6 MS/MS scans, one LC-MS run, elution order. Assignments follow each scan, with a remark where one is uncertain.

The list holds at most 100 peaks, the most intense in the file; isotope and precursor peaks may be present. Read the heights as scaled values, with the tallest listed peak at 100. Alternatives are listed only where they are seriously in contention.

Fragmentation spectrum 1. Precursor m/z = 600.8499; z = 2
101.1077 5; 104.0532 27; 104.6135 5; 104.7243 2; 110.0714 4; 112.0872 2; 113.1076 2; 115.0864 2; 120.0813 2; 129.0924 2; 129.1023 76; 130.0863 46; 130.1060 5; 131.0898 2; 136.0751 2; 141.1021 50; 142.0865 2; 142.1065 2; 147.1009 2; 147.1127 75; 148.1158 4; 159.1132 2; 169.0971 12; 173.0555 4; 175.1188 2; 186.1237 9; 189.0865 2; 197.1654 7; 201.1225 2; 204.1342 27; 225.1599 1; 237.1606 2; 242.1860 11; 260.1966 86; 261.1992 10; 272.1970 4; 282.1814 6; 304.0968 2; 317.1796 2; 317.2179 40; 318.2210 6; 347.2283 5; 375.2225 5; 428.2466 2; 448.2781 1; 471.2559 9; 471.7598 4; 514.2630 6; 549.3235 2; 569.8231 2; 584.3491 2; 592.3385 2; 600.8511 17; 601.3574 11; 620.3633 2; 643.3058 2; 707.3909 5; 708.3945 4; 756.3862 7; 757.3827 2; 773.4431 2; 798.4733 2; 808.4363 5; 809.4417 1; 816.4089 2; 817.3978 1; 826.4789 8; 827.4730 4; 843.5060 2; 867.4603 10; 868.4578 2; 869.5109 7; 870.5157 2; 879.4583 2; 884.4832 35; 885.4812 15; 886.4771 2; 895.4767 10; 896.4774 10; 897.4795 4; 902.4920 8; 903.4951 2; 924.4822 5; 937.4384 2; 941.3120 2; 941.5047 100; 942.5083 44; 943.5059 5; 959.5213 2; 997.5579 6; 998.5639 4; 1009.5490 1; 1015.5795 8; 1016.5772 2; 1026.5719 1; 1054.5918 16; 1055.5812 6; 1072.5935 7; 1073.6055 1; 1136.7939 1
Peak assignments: imm K = 101.11; imm R-NH3 = 112.09; y1-H2O = 129.10; y1-NH3 = 130.09; y1-H2O isotope = 130.11; y1-NH3 isotope = 131.09; y1 = 147.11; y1 isotope = 148.12; b1 = 186.12; y2-H2O = 242.19; y2 = 260.20; y2 isotope = 261.20; b2-NH3 = 282.18; y3 = 375.22; b3 = 428.25; b7++ = 471.26; b7++ isotope = 471.76; internal RLED = 514.26; b4 = 584.35; parent-NH3++ = 592.34; parent++ = 600.85; parent++ isotope = 601.36; y6 = 773.44; b6 = 826.48; y7-H2O = 884.48; y7-H2O isotope = 885.48; y7-H2O 2nd isotope = 886.48; y7 = 902.49; y7 isotope = 903.50; b7-NH3 = 924.48; b7 = 941.50; b7 isotope = 942.51; b7 2nd isotope = 943.51; y8-H2O = 997.56; y8-H2O isotope = 998.56; y8 = 1015.58; y8 isotope = 1016.58; b8 = 1054.59
Candidate sequences:
- [+57.0215]-KLERLEDLK (45%)
- K[+57.0215]LERLEDLK (30%)
The site of the modification is ambiguous.

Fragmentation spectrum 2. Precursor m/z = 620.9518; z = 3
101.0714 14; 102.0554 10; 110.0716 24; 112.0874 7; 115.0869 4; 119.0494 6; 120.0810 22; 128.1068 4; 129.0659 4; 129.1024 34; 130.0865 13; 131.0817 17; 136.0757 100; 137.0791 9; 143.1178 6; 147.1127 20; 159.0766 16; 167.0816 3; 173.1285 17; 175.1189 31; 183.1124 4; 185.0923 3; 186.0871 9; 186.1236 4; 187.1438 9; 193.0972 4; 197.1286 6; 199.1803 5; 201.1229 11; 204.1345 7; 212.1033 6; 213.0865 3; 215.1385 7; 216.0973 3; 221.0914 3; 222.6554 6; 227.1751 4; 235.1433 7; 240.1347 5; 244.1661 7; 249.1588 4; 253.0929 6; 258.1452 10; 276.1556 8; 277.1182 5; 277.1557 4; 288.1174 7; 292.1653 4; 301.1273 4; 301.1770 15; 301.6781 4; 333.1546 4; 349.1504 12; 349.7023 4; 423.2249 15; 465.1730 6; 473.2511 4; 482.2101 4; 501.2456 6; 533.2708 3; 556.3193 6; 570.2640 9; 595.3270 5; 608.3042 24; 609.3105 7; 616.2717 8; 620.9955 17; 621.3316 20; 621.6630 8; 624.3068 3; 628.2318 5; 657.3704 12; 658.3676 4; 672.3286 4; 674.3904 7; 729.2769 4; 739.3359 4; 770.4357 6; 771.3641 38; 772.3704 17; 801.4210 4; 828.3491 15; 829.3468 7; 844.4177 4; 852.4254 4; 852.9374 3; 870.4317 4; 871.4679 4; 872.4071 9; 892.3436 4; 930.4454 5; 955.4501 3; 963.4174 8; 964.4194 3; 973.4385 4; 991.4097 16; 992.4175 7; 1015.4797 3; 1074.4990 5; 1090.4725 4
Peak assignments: imm Q = 101.07; imm E = 102.06; imm H = 110.07; imm F = 120.08; y1-H2O = 129.10; y1-NH3 = 130.09; imm Y = 136.08; imm Y isotope = 137.08; y1 = 147.11; a2 = 173.13; b2-H2O = 183.11; internal S[+27.9949]P-CO = 185.09; internal GQ = 186.09; internal YG-CO = 193.10; b2 = 201.12; internal S[+27.9949]P = 213.09; internal YG = 221.09; internal HS[+27.9949] = 253.09; y2-H2O = 258.15; y2 = 276.16; internal FE = 277.12; internal YH = 301.13; internal GQF = 333.15; internal YGQ = 349.15; y3 = 423.22; internal HS[+27.9949]PD = 465.17; a4 = 473.25; b4 = 501.25; y4-H2O = 533.27; y5 = 608.30; y5 isotope = 609.31; b5 = 616.27; y6 = 771.36; y6 isotope = 772.37; b7 = 828.35; b7 isotope = 829.35; y7-H2O = 852.43; y7 = 870.43; a8 = 963.42; a8 isotope = 964.42; b8 = 991.41; b8 isotope = 992.42; y8-H2O = 1015.48; b9 = 1090.47
Candidate sequences:
- VTYHS[+27.9949]PDYVYGQFEK (85%)
Backbone bonds with an ion: 10 of 14

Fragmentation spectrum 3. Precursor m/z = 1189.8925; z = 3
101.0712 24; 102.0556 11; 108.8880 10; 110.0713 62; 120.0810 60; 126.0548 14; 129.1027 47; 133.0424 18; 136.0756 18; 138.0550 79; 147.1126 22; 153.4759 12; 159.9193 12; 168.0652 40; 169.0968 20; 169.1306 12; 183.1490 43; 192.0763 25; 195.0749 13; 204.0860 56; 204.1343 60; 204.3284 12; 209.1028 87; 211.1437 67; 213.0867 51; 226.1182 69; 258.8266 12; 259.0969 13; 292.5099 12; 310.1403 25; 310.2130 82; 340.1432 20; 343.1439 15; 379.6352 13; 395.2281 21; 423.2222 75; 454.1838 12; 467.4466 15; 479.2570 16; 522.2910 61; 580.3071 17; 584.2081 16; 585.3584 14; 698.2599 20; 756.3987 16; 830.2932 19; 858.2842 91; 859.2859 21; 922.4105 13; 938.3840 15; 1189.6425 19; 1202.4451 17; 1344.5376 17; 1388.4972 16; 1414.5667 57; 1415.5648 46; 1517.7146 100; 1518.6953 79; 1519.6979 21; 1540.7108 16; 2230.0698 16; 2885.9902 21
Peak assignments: imm Q = 101.07; imm E = 102.06; imm H = 110.07; imm F = 120.08; y1-H2O = 129.10; imm C(cam) = 133.04; y1 = 147.11; y2 = 204.13; b2 = 209.10; internal PDP = 310.14; internal PLV = 310.21; b3 = 340.14; internal PMN = 343.14; internal PDPL = 423.22; y4 = 479.26; internal PDPLV = 522.29; y5 = 580.31; b5 = 584.21; b6 = 698.26; a7 = 830.29; b7 = 858.28; b7 isotope = 859.29; b12 = 1414.57; b12 isotope = 1415.56; y13 = 1517.71; y27-NH3++ = 1540.71
Candidate sequences:
- AHMEDNC[+57.0215]PQFLAPDPLVIPMNHETEVTFQGK as its M+2 isotope (85%)
Backbone bonds with an ion: 11 of 30

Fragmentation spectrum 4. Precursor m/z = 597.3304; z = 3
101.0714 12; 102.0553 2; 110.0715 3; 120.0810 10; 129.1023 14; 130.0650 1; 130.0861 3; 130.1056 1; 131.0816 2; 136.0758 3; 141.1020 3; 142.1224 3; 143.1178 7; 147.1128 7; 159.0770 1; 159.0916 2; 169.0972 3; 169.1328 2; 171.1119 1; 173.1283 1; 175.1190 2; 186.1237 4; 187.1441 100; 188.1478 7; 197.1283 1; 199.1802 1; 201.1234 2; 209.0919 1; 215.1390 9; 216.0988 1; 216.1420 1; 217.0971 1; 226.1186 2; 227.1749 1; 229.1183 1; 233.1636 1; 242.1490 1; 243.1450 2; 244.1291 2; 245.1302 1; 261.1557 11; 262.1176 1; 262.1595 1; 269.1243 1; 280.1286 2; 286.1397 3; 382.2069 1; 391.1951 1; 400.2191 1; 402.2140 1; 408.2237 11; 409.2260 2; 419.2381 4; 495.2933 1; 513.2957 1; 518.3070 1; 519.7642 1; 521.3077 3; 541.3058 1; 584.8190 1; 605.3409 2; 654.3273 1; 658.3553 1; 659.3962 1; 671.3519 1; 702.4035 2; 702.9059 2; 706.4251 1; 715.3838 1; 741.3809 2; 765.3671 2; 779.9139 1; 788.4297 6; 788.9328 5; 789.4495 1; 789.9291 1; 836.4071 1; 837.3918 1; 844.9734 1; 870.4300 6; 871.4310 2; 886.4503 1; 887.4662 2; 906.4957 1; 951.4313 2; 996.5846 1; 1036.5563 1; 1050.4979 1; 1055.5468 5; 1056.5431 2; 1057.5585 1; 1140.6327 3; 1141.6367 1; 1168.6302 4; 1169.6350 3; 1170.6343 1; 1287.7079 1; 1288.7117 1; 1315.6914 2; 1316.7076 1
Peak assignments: imm E = 102.06; imm F = 120.08; y1-H2O = 129.10; y1-NH3 = 130.09; y1-H2O isotope = 130.11; y2++ = 131.08; internal LG-CO = 143.12; y1 = 147.11; internal LG = 171.11; a2 = 187.14; a2 isotope = 188.15; b2-H2O = 197.13; internal DL-CO = 201.12; b2 = 215.14; b2 isotope = 216.14; internal DL = 229.12; y2-H2O = 243.15; y2-NH3 = 244.13; y2-NH3 isotope = 245.13; y2 = 261.16; internal FN = 262.12; y2 isotope = 262.16; internal LGD = 286.14; y3-NH3 = 391.20; y3 = 408.22; y3 isotope = 409.23; y4 = 521.31; y11++ = 702.40; y11++ isotope = 702.91; y5 = 706.43; y13-NH3++ = 779.91; y13++ = 788.43; y13++ isotope = 788.93; y14++ = 844.97; y7 = 906.50
Candidate sequences:
- TLGDLVREAEK[+57.0215]IFNK (15%)
- TLGDLVRE[+57.0215]AEKIFNK (10%)
- TLGDLVREAE[+57.0215]KIFNK (10%)
The site of the modification is ambiguous.

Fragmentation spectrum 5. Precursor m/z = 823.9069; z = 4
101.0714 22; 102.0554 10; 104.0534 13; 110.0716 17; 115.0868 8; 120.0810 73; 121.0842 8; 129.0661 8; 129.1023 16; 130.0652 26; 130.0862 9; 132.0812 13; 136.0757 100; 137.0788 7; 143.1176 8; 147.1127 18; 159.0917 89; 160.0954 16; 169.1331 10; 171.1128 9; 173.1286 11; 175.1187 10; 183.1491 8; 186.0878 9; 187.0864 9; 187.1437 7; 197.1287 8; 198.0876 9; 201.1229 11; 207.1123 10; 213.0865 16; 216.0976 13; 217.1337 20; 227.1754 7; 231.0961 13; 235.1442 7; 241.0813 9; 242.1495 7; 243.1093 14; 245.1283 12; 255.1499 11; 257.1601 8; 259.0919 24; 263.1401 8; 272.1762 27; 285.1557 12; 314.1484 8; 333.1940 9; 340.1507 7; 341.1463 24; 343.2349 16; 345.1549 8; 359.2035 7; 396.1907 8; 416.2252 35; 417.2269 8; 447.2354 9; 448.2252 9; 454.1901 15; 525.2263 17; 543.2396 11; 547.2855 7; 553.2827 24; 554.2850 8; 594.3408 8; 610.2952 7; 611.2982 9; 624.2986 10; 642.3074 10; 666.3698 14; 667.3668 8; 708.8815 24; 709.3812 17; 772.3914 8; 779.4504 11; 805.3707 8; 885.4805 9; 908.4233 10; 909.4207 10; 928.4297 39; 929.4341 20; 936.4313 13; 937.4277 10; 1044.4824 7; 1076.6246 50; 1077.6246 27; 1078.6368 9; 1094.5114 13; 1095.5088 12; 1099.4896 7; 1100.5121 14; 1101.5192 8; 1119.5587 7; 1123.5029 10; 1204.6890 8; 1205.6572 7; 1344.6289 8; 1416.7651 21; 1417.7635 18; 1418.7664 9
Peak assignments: imm Q = 101.07; a1 = 102.06; imm M = 104.05; imm H = 110.07; imm F = 120.08; imm F isotope = 121.08; internal GA = 129.07; imm Y = 136.08; imm Y isotope = 137.08; internal AV-CO = 143.12; internal AV = 171.11; internal SL-CO = 173.13; y1 = 175.12; internal GGA = 186.09; internal GAS-H2O = 198.09; internal SL = 201.12; internal PD = 213.09; internal GAS = 216.10; internal FP-CO = 217.13; internal LL = 227.18; a2 = 231.10; internal VY-CO = 235.14; b2-H2O = 241.08; internal NQ = 243.11; internal FP = 245.13; b2 = 259.09; internal VY = 263.14; internal VGGA = 285.16; b3-H2O = 340.15; internal PDQ = 341.15; y3 = 359.20; y4 = 416.23; y4 isotope = 417.23; b5-H2O = 454.19; b6-H2O = 525.23; b6 = 543.24; y5 = 553.28; y5 isotope = 554.29; b7-H2O = 624.30; b7 = 642.31; y6 = 666.37; y13++ = 708.88; y13++ isotope = 709.38; y7 = 779.45; b8 = 805.37; y10 = 1076.62; y10 isotope = 1077.62; y10 2nd isotope = 1078.64; y13 = 1416.77; y13 isotope = 1417.76; y13 2nd isotope = 1418.77
Candidate sequences:
- EEVGGAVYVFM[+15.9949]NQAGASFPDQPSLLLHGPSR as its M+3 isotope (95%)
Backbone bonds with an ion: 12 of 30

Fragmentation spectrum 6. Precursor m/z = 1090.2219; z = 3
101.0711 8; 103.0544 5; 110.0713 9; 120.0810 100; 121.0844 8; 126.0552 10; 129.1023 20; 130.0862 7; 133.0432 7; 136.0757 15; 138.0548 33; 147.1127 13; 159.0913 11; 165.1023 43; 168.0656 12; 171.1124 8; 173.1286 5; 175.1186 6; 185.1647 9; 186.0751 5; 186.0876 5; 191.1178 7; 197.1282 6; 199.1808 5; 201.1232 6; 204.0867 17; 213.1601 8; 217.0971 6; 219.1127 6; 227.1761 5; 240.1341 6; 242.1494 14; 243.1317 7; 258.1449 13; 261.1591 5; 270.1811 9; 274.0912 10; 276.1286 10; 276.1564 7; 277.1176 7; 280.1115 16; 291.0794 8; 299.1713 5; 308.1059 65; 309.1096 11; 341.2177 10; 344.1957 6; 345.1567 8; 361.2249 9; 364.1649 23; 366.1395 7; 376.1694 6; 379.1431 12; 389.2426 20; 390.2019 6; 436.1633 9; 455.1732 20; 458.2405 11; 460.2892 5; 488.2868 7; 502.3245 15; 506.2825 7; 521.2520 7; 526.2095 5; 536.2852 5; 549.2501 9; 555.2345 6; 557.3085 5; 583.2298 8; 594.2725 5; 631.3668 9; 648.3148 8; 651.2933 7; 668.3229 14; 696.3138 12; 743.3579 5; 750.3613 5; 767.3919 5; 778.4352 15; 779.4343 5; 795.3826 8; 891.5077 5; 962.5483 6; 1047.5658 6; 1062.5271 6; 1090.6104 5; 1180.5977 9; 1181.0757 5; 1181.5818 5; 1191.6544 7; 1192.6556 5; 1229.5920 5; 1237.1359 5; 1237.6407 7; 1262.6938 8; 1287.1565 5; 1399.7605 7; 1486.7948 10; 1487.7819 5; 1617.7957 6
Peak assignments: imm Q = 101.07; imm H = 110.07; imm F = 120.08; imm F isotope = 121.08; y1-H2O = 129.10; y1-NH3 = 130.09; imm C(cam) = 133.04; y1 = 147.11; internal AGL = 242.15; y2-H2O = 258.14; internal GLV = 270.18; y2 = 276.16; a2 = 280.11; internal IGQ = 299.17; b2 = 308.11; b2 isotope = 309.11; internal AGLV = 341.22; internal C[+57.0215]FA = 379.14; y3 = 389.24; internal IFE = 390.20; internal C[+57.0215]FAG = 436.16; b3 = 455.17; y4 = 502.32; b4 = 526.21; a5 = 555.23; b5 = 583.23; y5 = 631.37; a6 = 668.32; b6 = 696.31; a7 = 767.39; y6 = 778.44; y6 isotope = 779.43; b7 = 795.38; y7 = 891.51; y8 = 962.55; y21++ = 1180.60; y10 = 1191.65; y10 isotope = 1192.66; y22++ = 1237.14; y22++ isotope = 1237.64; y11 = 1262.69; y12 = 1399.76; y13 = 1486.79
Candidate sequences:
- FC[+57.0215]FAGLVIGQTEVDIMSHATQAIFEILEK as its M+1 isotope (99%)
Backbone bonds with an ion: 19 of 28

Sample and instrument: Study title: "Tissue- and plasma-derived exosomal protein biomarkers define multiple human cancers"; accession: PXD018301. Species listed for the study: Homo sapiens and Mus musculus. The study profiles the proteome of exosomes and exomeres from cancer cell lines, tissue explants, plasma and other bodily fluids to find pan-exosome markers and cancer-specific exosomal protein biomarkers. Conditions of this sample: strain: Pan02 (pancreatic cancer cell line); material: exosomes from cell culture supernatant; extract: sequential ultracentrifugation, tryptic digest. The digestion used trypsin. Note that fragmentation was by HCD.